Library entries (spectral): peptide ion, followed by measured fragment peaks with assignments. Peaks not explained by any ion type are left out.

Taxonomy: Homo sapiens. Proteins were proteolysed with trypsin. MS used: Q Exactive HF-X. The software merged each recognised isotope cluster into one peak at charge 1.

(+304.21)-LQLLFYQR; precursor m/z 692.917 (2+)
m/z:112.087, y:13.7, id:imm R-NH3; m/z:120.081, y:86.3, id:imm F; m/z:136.076, y:62.4, id:imm Y; m/z:158.093, y:18.8, id:y(1)-NH3; m/z:175.119, y:93.3, id:y(1);
m/z:286.151, y:24.5, id:y(2)-NH3; m/z:303.178, y:9.5, id:y(2); m/z:305.214, y:46.4, id:intact tag; m/z:355.234, y:12.2, id:QLL internal; m/z:390.304, y:18.9, id:a(1);
m/z:418.299, y:43.9, id:b(1); m/z:424.223, y:5.0, id:LFY internal; m/z:439.197, y:5.0, id:FYQ internal; m/z:449.213, y:17.6, id:y(3)-NH3; m/z:466.241, y:11.5, id:y(3);
m/z:546.358, y:42.2, id:b(2); m/z:596.284, y:6.1, id:y(4)-NH3; m/z:613.309, y:15.8, id:y(4); m/z:631.446, y:5.1, id:a(3); m/z:659.442, y:53.9, id:b(3);
m/z:726.394, y:14.3, id:y(5); m/z:744.531, y:4.7, id:a(4); m/z:772.526, y:53.6, id:b(4); m/z:839.482, y:17.0, id:y(6); m/z:919.596, y:24.0, id:b(5);
m/z:967.536, y:28.9, id:y(7); m/z:1384.827, y:100.0, id:prec
Assignment confidence: confident, 99%

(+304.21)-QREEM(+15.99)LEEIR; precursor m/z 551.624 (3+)
m/z:112.087, y:8.7, id:imm R-NH3; m/z:158.093, y:14.7, id:y(1)-NH3; m/z:175.119, y:63.1, id:y(1); m/z:271.177, y:12.2, id:y(2)-NH3; m/z:288.203, y:100.0, id:y(2);
m/z:305.214, y:10.5, id:intact tag; m/z:351.199, y:3.0, id:b(3)-NH3(2+); m/z:417.246, y:12.4, id:y(3); m/z:433.273, y:7.4, id:b(1); m/z:497.751, y:2.6, id:b(5)(2+);
m/z:572.348, y:6.8, id:b(2)-NH3; m/z:589.374, y:4.2, id:b(2); m/z:659.372, y:14.9, id:y(5); m/z:690.422, y:5.5, id:a(3); m/z:701.392, y:7.9, id:b(3)-NH3;
m/z:730.869, y:3.6, id:b(9)-H2O(2+); m/z:742.411, y:19.5, id:y(6)-CH4SO; m/z:819.465, y:18.9, id:a(4); m/z:830.435, y:6.4, id:b(4)-NH3; m/z:847.460, y:8.1, id:b(4);
m/z:871.453, y:9.7, id:y(7)-CH4SO; m/z:1000.496, y:11.8, id:y(8)-CH4SO; m/z:1043.583, y:6.1, id:b(6)-CH4SO; m/z:1107.580, y:3.2, id:b(6); m/z:1172.626, y:26.5, id:b(7)-CH4SO;
m/z:1236.624, y:6.5, id:b(7); m/z:1301.669, y:37.9, id:b(8)-CH4SO; m/z:1337.668, y:7.3, id:a(8); m/z:1365.666, y:13.4, id:b(8); m/z:1652.862, y:19.1, id:prec
Assignment confidence: confident, 99%

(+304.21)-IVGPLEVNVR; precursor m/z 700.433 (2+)
m/z:112.087, y:7.2, id:imm R-NH3; m/z:158.093, y:10.1, id:y(1)-NH3; m/z:175.119, y:61.4, id:y(1); m/z:257.161, y:9.1, id:y(2)-NH3; m/z:268.166, y:6.2, id:GPL internal;
m/z:274.188, y:13.6, id:y(2); m/z:305.214, y:53.3, id:intact tag; m/z:340.187, y:14.9, id:PLE internal; m/z:371.204, y:15.6, id:y(3)-NH3; m/z:388.231, y:5.7, id:y(3);
m/z:390.304, y:38.6, id:a(1); m/z:397.208, y:13.3, id:GPLE internal; m/z:418.299, y:67.1, id:b(1); m/z:439.255, y:4.4, id:PLEV internal; m/z:470.272, y:4.6, id:y(4)-NH3;
m/z:487.299, y:49.6, id:y(4); m/z:489.372, y:3.4, id:a(2); m/z:517.367, y:29.4, id:b(2); m/z:574.389, y:35.0, id:b(3); m/z:616.343, y:5.9, id:y(5);
m/z:756.531, y:6.4, id:a(5); m/z:784.527, y:15.3, id:b(5); m/z:809.451, y:4.0, id:y(7)-NH3; m/z:826.479, y:19.8, id:y(7); m/z:866.474, y:9.4, id:y(8)-NH3;
m/z:883.500, y:43.5, id:y(8); m/z:885.573, y:3.1, id:a(6); m/z:913.569, y:27.5, id:b(6); m/z:965.543, y:8.5, id:y(9)-NH3; m/z:982.568, y:70.2, id:y(9);
m/z:1012.630, y:4.3, id:b(7); m/z:1126.679, y:2.9, id:b(8); m/z:1399.860, y:100.0, id:prec
Assignment confidence: confident, 99%

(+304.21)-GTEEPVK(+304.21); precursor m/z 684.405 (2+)
m/z:305.214, y:13.6, id:intact tag; m/z:334.241, y:1.0, id:a(1); m/z:362.236, y:10.5, id:b(1); m/z:435.289, y:3.6, id:a(2); m/z:451.321, y:49.1, id:y(1);
m/z:463.284, y:10.0, id:b(2); m/z:550.389, y:4.9, id:y(2); m/z:564.332, y:6.5, id:a(3); m/z:574.317, y:1.7, id:b(3)-H2O; m/z:592.327, y:31.0, id:b(3);
m/z:647.442, y:83.3, id:y(3); m/z:693.375, y:16.9, id:a(4); m/z:703.358, y:2.6, id:b(4)-H2O; m/z:721.370, y:67.2, id:b(4); m/z:758.474, y:9.0, id:y(4)-H2O;
m/z:776.485, y:12.9, id:y(4); m/z:818.422, y:12.1, id:b(5); m/z:887.518, y:2.2, id:y(5)-H2O; m/z:889.498, y:9.0, id:a(6); m/z:899.480, y:1.9, id:b(6)-H2O;
m/z:905.529, y:4.9, id:y(5); m/z:917.491, y:23.2, id:b(6); m/z:1006.576, y:5.6, id:y(6); m/z:1367.804, y:100.0, id:prec
Assignment confidence: confident, 99%